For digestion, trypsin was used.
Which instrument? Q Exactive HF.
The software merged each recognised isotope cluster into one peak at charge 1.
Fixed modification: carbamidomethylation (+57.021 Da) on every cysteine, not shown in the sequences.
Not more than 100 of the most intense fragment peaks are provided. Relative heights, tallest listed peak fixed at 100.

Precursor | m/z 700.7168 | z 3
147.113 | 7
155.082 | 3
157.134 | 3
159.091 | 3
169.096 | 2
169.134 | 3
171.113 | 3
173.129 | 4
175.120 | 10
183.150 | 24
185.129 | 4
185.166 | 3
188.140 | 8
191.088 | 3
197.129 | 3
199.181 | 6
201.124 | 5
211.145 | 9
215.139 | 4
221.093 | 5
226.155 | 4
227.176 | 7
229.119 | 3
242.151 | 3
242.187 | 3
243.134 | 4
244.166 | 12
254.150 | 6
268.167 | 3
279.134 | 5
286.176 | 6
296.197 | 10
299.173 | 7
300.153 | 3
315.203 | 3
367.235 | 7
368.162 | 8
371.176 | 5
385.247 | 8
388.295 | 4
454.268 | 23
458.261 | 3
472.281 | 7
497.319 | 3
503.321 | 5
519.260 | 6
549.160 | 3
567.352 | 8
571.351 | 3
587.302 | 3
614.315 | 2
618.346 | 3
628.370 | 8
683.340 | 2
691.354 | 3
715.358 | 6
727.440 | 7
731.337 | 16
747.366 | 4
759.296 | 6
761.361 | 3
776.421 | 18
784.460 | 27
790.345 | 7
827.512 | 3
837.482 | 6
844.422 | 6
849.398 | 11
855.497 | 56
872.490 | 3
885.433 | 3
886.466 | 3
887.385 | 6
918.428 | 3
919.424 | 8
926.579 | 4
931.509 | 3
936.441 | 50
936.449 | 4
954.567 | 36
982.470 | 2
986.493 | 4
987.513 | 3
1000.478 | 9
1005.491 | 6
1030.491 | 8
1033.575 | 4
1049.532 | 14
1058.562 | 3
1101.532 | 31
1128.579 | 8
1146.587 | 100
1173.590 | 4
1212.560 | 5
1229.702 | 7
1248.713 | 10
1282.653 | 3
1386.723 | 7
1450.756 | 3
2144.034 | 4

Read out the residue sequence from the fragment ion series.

The precursor ion at m/z 700.7168 carries charge 3+, so its neutral mass is 2099.129 Da.

y series, C-terminal end first, starting from the mass of water plus a proton (19.018):
y1 147.113: +128.095 = K
y3 388.295: +241.182 = a gap that may be K + L/I (this step gives no order)
y4 503.321: +115.026 = D
y5 618.346: +115.025 = D
y7 776.421: +158.075 = a gap that may be A + S, or G + T (this step gives no order)
y8 936.449: +160.028 = C(+57.02)
y9 1049.532: +113.083 = L/I
y10 1146.587: +97.055 = P
Interval from the last y ion to the full peptide (MH+): 953.55 = an unassigned stretch

The b series goes from the N-terminus, and its starting value is a proton (1.007):
b2 242.187: +241.180 = a gap that may be K + L/I (this step gives no order)
b4 458.261: +216.074 = a gap that may be D + T, or E + S (this step gives no order)
b5 571.351: +113.090 = L/I
b6 628.370: +57.019 = G
b7 727.440: +99.070 = V
b8 784.460: +57.020 = G
b9 855.497: +71.037 = A
b10 954.567: +99.070 = V

What the steps support is (241.180 Da)(216.074 Da)LGVGAVPLC(158.075 Da)DD(241.182 Da)K; they leave the rest open. L is written for L/I.

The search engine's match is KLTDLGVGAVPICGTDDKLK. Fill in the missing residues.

241.180 = KL (calculated 241.179)
216.074 = TD (calculated 216.075)
158.075 = GT (calculated 158.069)
241.182 = KL (calculated 241.179)
Calculated mass 2099.130 Da; observed 2099.129 Da.

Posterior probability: 0.99
Assignments: 147.113 = y1+; 242.187 = b2+; 268.167 = internal AVP; 286.176 = b5++; 371.176 = internal PIC; 388.295 = y3+; 458.261 = b4+; 503.321 = y4+; 571.351 = b5+; 618.346 = y5+; 628.370 = b6+; 727.440 = b7+; 776.421 = y7+; 784.460 = b8+; 837.482 = b9-H2O+; 855.497 = b9+; 919.424 = y8-NH3+; 936.449 = y8+; 954.567 = b10+; 1049.532 = y9+; 1128.579 = y10-H2O+; 1146.587 = y10+